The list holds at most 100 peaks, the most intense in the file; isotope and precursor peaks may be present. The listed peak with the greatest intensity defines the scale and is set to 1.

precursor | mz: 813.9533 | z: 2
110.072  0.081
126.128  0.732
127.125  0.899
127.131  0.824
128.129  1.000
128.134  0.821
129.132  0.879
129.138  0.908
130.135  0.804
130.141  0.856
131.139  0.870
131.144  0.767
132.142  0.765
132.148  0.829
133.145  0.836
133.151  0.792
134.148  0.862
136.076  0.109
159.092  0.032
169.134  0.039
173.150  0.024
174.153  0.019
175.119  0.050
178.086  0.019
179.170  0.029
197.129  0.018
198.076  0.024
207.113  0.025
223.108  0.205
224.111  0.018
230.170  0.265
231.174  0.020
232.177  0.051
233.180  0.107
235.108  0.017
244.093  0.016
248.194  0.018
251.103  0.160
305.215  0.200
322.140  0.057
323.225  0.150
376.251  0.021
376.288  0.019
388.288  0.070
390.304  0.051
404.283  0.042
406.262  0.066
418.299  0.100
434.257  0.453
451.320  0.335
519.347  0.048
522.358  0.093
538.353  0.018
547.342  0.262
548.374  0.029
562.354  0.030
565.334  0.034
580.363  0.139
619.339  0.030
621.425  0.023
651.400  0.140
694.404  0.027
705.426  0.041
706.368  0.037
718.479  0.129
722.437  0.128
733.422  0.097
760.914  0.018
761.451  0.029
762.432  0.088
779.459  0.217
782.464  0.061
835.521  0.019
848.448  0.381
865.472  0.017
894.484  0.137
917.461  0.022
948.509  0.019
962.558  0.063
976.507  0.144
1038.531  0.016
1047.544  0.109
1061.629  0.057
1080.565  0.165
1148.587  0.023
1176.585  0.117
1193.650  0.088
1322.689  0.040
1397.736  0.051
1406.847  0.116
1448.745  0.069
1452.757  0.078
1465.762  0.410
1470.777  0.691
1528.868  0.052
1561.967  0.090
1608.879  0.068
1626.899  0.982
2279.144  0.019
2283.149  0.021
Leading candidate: [TMTpro]-EIWDQAEK[TMTpro]
Match confidence: 0.99
Elemental formula: C61[13C]14H117N13[15N]4O22
Bond coverage: 7 of 7
Protein match: threonine--tRNA ligase (TARSL2, A0A9F2KUQ0)
Species: Python bivittatus
Fragment assignments: reporter 126.13, reporter 127.13, reporter 127.13, reporter 128.13, reporter 128.13, reporter 129.13, reporter 129.14, reporter 130.14, reporter 130.14, reporter 131.14, reporter 131.14, reporter 132.14, reporter 132.15, reporter 133.15, reporter 133.15, reporter 134.15, imm W 159.09, tag ion 305.22, a1 406.26, b1 434.26, y1 451.32, a2 519.35, b2 547.34, y2-18 562.35, y2 580.36, y3 651.40, a3 705.43, b3 733.42, y4-18 761.45, y4-17 762.43, y4 779.46, b4 848.45, y5 894.48, a5 948.51, b5 976.51, b6 1047.54, y6 1080.57, a7 1148.59, b7 1176.59, y7 1193.65, p 1626.90

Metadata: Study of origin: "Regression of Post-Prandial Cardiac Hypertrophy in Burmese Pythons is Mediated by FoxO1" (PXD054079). In terms of species, the sample is from Python bivittatus. Experimental condition: material: heart ventricle tissue; mixed: pooled feeding timepoints (TMT multiplex). The protease here was trypsin. Analysis was carried out on Q Exactive HF-X. Peaks come from MaxQuant's processed lists, in which most multiply charged fragments are given as 1+.